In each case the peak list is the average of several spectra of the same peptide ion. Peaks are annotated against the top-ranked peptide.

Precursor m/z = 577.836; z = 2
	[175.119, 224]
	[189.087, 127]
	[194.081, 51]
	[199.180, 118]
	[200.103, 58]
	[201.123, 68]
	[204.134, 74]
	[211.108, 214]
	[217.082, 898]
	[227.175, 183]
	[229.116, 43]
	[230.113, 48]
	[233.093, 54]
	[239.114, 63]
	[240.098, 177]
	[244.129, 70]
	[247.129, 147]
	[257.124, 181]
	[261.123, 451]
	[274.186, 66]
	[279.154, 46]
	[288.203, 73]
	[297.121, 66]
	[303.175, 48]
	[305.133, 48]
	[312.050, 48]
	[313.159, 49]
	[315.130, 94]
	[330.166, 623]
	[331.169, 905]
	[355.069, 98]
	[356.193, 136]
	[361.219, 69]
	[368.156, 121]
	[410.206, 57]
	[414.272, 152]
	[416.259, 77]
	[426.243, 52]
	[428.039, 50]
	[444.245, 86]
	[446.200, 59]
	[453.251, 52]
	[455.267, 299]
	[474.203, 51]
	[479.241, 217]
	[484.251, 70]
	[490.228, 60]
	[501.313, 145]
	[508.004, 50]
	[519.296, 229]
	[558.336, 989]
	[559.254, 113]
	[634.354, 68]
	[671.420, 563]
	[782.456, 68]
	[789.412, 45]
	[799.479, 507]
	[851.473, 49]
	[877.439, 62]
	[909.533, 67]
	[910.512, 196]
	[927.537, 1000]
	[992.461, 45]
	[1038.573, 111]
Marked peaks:
- y1, 175.119
- y2, 274.186
- y5, 501.313
- y6, 558.336
- y7, 671.420
- y8, 799.479
- y9, 927.537
- b3, 356.193
- b4, 484.251
- y8-NH3, 782.456
- y9-NH3, 910.512
- y10-NH3, 1038.573
- b2-NH3, 211.108
Assignment: VQQQLGGGIVR, probability 99%
Modifications: none
Chemical formula: C49H87N17O15
Calculated monoisotopic mass: 1153.6568 Da
Explained intensity: 38%
Source protein: ATP synthase subunit beta (atpD, P0ABB4)
Location: 43-53
Taxon: Escherichia coli
Order not shown by the fragments: V1-Q2, G7-I9

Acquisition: The sample comes from Escherichia coli. Method used for fragmentation: HCD.